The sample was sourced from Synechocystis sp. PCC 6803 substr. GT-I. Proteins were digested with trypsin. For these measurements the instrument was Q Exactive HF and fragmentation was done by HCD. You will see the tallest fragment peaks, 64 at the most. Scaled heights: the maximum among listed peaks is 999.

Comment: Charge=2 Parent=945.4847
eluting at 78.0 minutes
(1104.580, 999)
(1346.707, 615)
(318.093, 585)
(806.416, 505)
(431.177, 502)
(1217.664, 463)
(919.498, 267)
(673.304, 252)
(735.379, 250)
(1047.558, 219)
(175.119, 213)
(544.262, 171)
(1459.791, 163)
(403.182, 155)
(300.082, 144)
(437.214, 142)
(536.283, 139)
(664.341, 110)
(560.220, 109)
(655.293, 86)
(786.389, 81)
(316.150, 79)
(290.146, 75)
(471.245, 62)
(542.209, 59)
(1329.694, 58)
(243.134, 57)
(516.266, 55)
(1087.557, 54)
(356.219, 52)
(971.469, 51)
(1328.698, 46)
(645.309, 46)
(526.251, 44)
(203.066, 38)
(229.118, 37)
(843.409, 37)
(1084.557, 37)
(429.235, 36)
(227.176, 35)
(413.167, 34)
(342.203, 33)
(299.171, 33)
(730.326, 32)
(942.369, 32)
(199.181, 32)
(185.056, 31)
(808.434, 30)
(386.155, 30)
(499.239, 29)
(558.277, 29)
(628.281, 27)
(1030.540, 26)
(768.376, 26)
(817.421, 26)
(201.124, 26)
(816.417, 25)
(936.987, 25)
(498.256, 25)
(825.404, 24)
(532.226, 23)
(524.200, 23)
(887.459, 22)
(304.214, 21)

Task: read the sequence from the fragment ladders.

With a charge of 2+, the precursor at m/z 945.4847 amounts to 1888.955 Da as a neutral molecule.

Start at 19.018 (water plus a proton) and follow the y series from the C-terminus:
y1 175.119: +156.101 = R
y2 290.146: +115.027 = D
y3 437.214: +147.068 = F
y4 536.283: +99.069 = V
y5 664.341: +128.058 = Q
y6 735.379: +71.038 = A
y7 806.416: +71.037 = A
y8 919.498: +113.082 = L/I
y9 1047.558: +128.060 = Q
y10 1104.580: +57.022 = G
y11 1217.664: +113.084 = L/I
y12 1346.707: +129.043 = E
y13 1459.791: +113.084 = L/I
Remaining mass between the last y ion and MH+: 430.17 = a stretch that the mass alone does not identify

b ladder (N-terminus first), start = proton (1.007):
b2 203.066: +202.059 = perhaps A + M, or D + S (order unknown)
b3 318.093: +115.027 = D
b4 431.177: +113.084 = L/I
b5 544.262: +113.085 = L/I
b6 673.304: +129.042 = E
b7 786.389: +113.085 = L/I
b8 843.409: +57.020 = G
b9 971.469: +128.060 = Q
b10 1084.557: +113.088 = L/I

Sequence with mass gaps: [gap 202.059]DLLELGQLAAQVFDR. Any L could be I.

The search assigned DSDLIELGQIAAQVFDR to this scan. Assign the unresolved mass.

The gap of 202.059 is DS, calculated 202.059.
Its calculated mass is 1888.953 Da, and the precursor gives 1888.955.

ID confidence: 99%
Explained peaks:
  1104.580 y10
  1346.707 y12
  318.093 b3
  806.416 y7
  431.177 b4
  1217.664 y11
  919.498 y8
  673.304 b6
  735.379 y6
  1047.558 y9
  175.119 y1
  544.262 b5
  1459.791 y13
  403.182 a4
  300.082 b3-H2O
  437.214 y3
  536.283 y4
  664.341 y5
  655.293 b6-H2O
  786.389 b7
  316.150 SDL internal
  290.146 y2
  471.245 DLIE internal
  1329.694 y12-H2O M+1
  243.134 IE internal
  516.266 a5
  1087.557 y10-NH3
  356.219 LIE internal
  971.469 b9
  1328.698 y12-H2O
  645.309 a6
  526.251 b5-H2O
  203.066 b2
  229.118 DL internal
  843.409 b8
  1084.557 b10
  429.235 SDLI internal
  227.176 LI internal
  413.167 b4-H2O
  342.203 DLI internal
  299.171 LGQ internal
  199.181 LI-CO internal
  185.056 b2-H2O
  1030.540 y9-NH3
  768.376 b7-H2O
  201.124 DL-CO internal
  825.404 b8-H2O